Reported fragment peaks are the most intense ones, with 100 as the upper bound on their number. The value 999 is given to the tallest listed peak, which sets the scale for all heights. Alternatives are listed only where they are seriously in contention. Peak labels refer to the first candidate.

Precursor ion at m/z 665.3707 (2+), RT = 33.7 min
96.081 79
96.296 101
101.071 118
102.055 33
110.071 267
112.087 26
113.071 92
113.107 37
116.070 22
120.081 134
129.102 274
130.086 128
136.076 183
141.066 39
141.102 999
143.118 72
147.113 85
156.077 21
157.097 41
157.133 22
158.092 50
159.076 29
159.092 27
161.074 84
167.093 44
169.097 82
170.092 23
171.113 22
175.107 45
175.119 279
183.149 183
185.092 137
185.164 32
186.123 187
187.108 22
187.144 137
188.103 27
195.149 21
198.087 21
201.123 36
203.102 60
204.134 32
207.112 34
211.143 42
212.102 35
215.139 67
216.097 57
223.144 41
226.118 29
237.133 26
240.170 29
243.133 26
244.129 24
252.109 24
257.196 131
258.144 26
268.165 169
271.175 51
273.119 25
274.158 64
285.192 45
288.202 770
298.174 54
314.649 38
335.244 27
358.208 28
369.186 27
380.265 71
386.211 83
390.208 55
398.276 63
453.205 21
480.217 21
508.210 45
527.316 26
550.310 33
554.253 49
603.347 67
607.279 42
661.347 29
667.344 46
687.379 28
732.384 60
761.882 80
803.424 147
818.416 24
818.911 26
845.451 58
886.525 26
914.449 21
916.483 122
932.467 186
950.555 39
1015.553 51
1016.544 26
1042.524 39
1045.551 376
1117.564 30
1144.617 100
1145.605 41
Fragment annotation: immonium E 102.055 | immonium R-NH3 112.087 | y1-NH3 158.092 | y1 175.119 | b1 186.123 | a2 257.196 | b2-NH3 268.165 | y2-NH3 271.175 | b2 285.192 | y2 288.202 | b3-H2O 380.265 | b3 398.276 | b4 527.316 | y5 603.347 | y6 732.384 | y7 803.424 | y8-H2O 914.449 | y8 932.467 | y9 1045.551 | y10 1144.617
What it could be:
1) (+57.02)-KVIEAESLDLR [70%]
2) K(+57.02)VIEAESLDLR [15%]
Protein: Translation initiation factor IF-2 (infB, P0A706) | Residues: 756-766 | Species: Escherichia coli | Neutral mass: 1328.727 Da

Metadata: The sample was sourced from Escherichia coli. Cleavage enzyme: trypsin. Setup: Q Exactive, HCD.